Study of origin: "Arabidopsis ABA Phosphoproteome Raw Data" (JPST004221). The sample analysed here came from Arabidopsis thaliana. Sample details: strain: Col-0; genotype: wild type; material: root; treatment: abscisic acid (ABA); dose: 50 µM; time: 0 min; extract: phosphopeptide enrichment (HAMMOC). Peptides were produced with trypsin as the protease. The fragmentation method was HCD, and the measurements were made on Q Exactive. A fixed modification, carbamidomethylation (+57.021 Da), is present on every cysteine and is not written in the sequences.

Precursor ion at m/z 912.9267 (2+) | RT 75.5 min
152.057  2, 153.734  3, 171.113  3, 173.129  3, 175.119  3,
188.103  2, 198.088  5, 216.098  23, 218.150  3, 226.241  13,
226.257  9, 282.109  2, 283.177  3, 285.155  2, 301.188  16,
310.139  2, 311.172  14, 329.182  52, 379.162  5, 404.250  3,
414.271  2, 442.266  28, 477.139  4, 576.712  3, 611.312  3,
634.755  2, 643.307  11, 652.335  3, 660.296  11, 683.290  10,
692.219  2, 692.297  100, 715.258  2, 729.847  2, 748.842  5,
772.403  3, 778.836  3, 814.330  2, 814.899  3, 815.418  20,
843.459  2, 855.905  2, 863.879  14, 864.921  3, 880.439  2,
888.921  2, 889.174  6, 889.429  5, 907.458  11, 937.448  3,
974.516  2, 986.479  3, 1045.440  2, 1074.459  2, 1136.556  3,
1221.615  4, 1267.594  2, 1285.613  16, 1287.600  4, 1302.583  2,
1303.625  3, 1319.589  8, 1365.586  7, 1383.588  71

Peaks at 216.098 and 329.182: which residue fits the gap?
Gap 113.084: leucine or isoleucine (L/I), residue mass 113.084.

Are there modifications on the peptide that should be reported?
Yes, record phosphorylation on S8 and oxidation on M15.

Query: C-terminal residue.
Residue: lysine (K).

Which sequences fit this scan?
NTLLPPDS(ph)PGTSSLM(ox)AK (confident, 99%)

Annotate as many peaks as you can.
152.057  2 [?], 153.734  3 [?], 171.113  3 [?], 173.129  3 [?], 175.119  3 [?],
188.103  2 [a2], 198.088  5 [b2-18], 216.098  23 [b2], 218.150  3 [y2], 226.241  13 [?],
226.257  9 [?], 282.109  2 [?], 283.177  3 [?], 285.155  2 [?], 301.188  16 [a3],
310.139  2 [int PPD], 311.172  14 [b3-18], 329.182  52 [b3], 379.162  5 [?], 404.250  3 [?],
414.271  2 [a4], 442.266  28 [b4], 477.139  4 [int PPDS(ph)], 576.712  3 [?], 611.312  3 [?],
634.755  2 [?], 643.307  11 [y13-98^2+], 652.335  3 [y6], 660.296  11 [y13-64^2+], 683.290  10 [y13-18^2+],
692.219  2 [?], 692.297  100 [y13^2+], 715.258  2 [?], 729.847  2 [?], 748.842  5 [y14^2+],
772.403  3 [?], 778.836  3 [?], 814.330  2 [?], 814.899  3 [?], 815.418  20 [?],
843.459  2 [y9-64], 855.905  2 [y16^2+], 863.879  14 [?], 864.921  3 [?], 880.439  2 [?],
888.921  2 [?], 889.174  6 [?], 889.429  5 [?], 907.458  11 [y9], 937.448  3 [?],
974.516  2 [?], 986.479  3 [?], 1045.440  2 [?], 1074.459  2 [y10], 1136.556  3 [?],
1221.615  4 [?], 1267.594  2 [?], 1285.613  16 [y13-98], 1287.600  4 [?], 1302.583  2 [?],
1303.625  3 [?], 1319.589  8 [y13-64], 1365.586  7 [y13-18], 1383.588  71 [y13]

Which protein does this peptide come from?
(thale cress) hypothetical protein (At5g50180, A0A178UKR9), residues 303 to 319.